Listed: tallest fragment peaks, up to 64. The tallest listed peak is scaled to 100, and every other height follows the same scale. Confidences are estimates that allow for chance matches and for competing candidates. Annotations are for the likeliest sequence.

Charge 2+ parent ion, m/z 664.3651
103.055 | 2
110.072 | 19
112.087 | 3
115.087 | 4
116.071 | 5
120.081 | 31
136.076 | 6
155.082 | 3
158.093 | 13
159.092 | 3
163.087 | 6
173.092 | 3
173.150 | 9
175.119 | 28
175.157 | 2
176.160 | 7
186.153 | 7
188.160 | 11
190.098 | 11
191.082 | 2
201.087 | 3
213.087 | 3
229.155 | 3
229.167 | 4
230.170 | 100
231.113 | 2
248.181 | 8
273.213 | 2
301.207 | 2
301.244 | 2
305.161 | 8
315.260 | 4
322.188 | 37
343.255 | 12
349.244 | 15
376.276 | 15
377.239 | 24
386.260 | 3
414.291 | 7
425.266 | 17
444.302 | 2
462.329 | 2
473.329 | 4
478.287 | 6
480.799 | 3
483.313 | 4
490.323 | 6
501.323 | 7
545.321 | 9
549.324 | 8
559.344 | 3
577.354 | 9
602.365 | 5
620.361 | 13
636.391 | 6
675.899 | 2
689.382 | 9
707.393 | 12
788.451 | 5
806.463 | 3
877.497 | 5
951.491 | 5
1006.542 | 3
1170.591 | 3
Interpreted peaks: 175.119 [y1], 322.188 [y2], 951.491 [y9], 377.239 [b1], 478.287 [b2], 549.324 [b3], 620.361 [b4], 707.393 [b5], 806.463 [b6], 877.497 [b7], 1006.542 [b8], 158.093 [y1-NH3], 305.161 [y2-NH3], 689.382 [b5-H2O], 788.451 [b6-H2O], 349.244 [a1], 112.087 [imm R-NH3], 120.081 [imm F], 230.170 [whole tag]
Proposed peptide: [+229.1629]-FTAASVAEFR
Certainty: almost certain
Not ruled out: none
Modified residues: a TMT 6/10/11-plex tag on the N-terminus; Precursor mass error: +1.6 ppm; Explained intensity: 56%; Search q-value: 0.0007; Protein's organism: Emiliania huxleyi; Residues whose order the peaks leave open: none

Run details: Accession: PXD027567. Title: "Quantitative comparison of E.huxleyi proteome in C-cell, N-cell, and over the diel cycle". The sample analysed here came from Emiliania huxleyi. Digestion was done with trypsin. Tandem mass spectra were obtained on Q Exactive HF by means of HCD fragmentation.